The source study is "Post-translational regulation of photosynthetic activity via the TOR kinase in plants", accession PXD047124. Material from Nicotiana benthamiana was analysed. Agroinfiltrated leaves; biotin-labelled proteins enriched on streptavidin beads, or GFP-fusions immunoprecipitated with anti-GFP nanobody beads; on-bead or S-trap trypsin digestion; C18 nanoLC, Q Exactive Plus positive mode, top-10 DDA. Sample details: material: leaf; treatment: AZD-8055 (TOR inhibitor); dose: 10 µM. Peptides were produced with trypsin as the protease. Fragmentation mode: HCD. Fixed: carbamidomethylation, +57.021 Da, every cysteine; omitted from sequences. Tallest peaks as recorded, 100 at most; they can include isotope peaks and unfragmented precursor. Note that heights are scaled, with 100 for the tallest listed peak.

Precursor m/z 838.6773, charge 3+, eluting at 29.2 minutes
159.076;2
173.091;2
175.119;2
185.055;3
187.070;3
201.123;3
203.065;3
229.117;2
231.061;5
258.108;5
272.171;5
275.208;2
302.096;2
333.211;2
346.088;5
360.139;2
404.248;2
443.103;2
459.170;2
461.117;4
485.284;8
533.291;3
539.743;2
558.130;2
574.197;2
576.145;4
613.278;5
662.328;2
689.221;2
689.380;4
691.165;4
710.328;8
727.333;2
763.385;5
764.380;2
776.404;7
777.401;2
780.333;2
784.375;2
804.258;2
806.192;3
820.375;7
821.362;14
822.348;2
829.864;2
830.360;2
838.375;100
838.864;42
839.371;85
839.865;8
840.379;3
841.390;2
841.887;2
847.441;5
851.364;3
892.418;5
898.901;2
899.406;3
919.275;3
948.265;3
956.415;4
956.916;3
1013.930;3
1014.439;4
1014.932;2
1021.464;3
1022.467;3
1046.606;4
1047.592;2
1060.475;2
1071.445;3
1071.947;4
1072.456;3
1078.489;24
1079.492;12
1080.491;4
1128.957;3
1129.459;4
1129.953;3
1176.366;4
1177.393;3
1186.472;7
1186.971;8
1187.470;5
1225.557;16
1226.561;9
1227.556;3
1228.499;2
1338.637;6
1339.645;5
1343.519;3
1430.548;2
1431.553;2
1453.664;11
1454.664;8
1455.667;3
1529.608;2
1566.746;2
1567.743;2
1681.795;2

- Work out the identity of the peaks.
  275.21  y2
404.25  y3
533.29  y4
662.33  y5
763.39  y6
892.42  y7
1021.46  y8
1078.49  y9
539.74  y9++
1225.56  y10
613.28  y10++
1338.64  y11
1453.66  y12
727.33  y12++
1566.75  y13
1681.80  y14
898.90  y15++
956.42  y16++
1013.93  y17++
1071.45  y18++
1128.96  y19++
1186.47  y20++
258.11  b3
948.27  b9
1176.37  b11
1060.48  y9-H2O
159.08  int. AD-CO
187.07  int. AD
201.12  int. DI-CO
203.07  int. DD-CO
229.12  int. DI
231.06  int. DD
302.10  int. ADD
346.09  int. DDD
360.14  int. EET
459.17  int. DDDI
461.12  int. DDDD
899.41  y15++ 13C
956.92  y16++ 13C
1014.44  y17++ 13C
1014.93  y17++ 13C2
1022.47  y8 13C
1071.95  y18++ 13C
1072.46  y18++ 13C2
1079.49  y9 13C
1080.49  y9 13C2
1129.46  y19++ 13C
1129.95  y19++ 13C2
1186.97  y20++ 13C
1187.47  y20++ 13C2
1226.56  y10 13C
1227.56  y10 13C2
1339.65  y11 13C
1454.66  y12 13C
1455.67  y12 13C2
1567.74  y13 13C

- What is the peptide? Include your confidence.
  AADDDDDDDIDLFGEETEEEKK
Conf.: 99%

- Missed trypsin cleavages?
  1 altogether: after K21.